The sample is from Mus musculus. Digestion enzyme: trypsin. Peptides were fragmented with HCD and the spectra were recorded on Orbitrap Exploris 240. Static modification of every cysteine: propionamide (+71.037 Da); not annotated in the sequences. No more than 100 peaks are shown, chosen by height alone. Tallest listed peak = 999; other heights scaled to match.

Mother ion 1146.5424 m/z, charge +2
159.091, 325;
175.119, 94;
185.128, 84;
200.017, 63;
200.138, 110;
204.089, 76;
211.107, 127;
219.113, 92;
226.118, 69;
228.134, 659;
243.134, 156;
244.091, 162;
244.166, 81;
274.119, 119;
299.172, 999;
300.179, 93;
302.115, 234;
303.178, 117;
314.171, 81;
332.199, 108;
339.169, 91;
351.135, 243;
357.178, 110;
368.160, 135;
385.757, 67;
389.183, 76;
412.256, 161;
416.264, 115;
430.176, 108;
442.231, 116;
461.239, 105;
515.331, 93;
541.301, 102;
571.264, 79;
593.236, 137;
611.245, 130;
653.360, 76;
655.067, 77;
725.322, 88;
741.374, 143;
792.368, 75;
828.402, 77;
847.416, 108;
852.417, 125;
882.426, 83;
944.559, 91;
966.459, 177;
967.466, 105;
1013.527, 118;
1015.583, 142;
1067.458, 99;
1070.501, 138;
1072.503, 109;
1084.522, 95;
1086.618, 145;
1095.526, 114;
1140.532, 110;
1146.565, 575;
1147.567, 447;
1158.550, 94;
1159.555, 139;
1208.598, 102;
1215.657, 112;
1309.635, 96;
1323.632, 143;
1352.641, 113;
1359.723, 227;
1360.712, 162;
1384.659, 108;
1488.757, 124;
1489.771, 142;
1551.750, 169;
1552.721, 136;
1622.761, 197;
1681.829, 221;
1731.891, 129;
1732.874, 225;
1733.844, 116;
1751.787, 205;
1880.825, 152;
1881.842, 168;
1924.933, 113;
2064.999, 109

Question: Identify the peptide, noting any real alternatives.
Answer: VQALEEANNDLENKIQDWY
Probability correct: 99%

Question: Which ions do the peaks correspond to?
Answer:
  368.160 y2
  611.245 y4
  852.417 y6
  966.459 y7
  1095.526 y8
  1208.598 y9
  1323.632 y10
  1622.761 y13
  1751.787 y14
  1880.825 y15
  228.134 b2
  299.172 b3
  412.256 b4
  541.301 b5
  741.374 b7
  1681.829 b15
  1924.933 b17
  593.236 y4-H2O
  211.107 b2-NH3
  1067.458 b10-NH3
  1551.750 b14-NH3
  200.138 a2
  185.128 AL internal
  243.134 LE internal
  244.091 EN internal
  274.119 DW-CO internal
  302.115 DW internal
  314.171 ALE internal
  339.169 LEN-H2O internal
  357.178 LEN internal
  442.231 QALE internal
  159.091 immonium W
  967.466 y7 13C
  1881.842 y15 13C

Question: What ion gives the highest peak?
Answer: m/z 299.172 is b3: the first 3 residues (VQA), charge 1+.

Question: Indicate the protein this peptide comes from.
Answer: Keratin, type I cytoskeletal 9 (KRT9, P35527, Homo sapiens), residues 171 to 189.